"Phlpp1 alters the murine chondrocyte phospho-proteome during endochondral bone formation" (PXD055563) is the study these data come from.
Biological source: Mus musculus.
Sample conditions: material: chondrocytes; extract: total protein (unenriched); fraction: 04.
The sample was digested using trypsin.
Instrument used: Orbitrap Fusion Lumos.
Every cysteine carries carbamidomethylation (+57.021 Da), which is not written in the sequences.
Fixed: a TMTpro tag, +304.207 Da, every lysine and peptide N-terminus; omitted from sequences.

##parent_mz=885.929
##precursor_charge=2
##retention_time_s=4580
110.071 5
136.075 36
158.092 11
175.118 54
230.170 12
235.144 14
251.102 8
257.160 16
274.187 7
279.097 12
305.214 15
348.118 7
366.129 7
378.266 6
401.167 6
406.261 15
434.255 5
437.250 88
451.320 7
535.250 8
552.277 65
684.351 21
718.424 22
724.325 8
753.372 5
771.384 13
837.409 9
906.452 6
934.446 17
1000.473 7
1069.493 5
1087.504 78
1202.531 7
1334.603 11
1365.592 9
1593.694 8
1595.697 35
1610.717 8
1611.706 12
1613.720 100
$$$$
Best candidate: TYDSYLGDDYVR (99%)
Chemical formula: C73[13C]7H116N16[15N]2O27 | Monoisotopic mass: 1769.8433 Da | Matched intensity: 71% | Bonds covered: 10 of 11 | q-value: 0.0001 | From protein: Serotransferrin (TF, Q29443) | Location: 671-682 | Taxon: Bos taurus | Neutral mass: 1769.843 Da | Residues the ladder does not order: G7-D8
Matched peaks:
| m/z | ion |
|---|---|
| 437.250 | y_3 |
| 1087.504 | y_9 |
| 552.277 | y_4 |
| 175.118 | y_1 |
| 136.075 | Y immonium |
| 684.351 | b_3 |
| 934.446 | b_5 |
| 257.160 | y_2-NH3 |
| 406.261 | b_1 |
| 305.214 | whole tag |
| 771.384 | b_4 |
| 279.097 | int YD |
| 158.092 | y_1-NH3 |
| 1334.603 | b_9 |
| 1365.592 | y_11 |
| 837.409 | y_7 |
| 535.250 | y_4-NH3 |
| 251.102 | int SY |
| 724.325 | y_6 |
| 274.187 | y_2 |
| 366.129 | int YDS |
| 348.118 | int YDS-H2O |
| 1202.531 | y_10 |
| 1000.473 | y_8 |
| 401.167 | int LGDD |
| 906.452 | a_5 |
| 378.266 | a_1 |
| 753.372 | b_4-H2O |
| 1069.493 | y_9-H2O |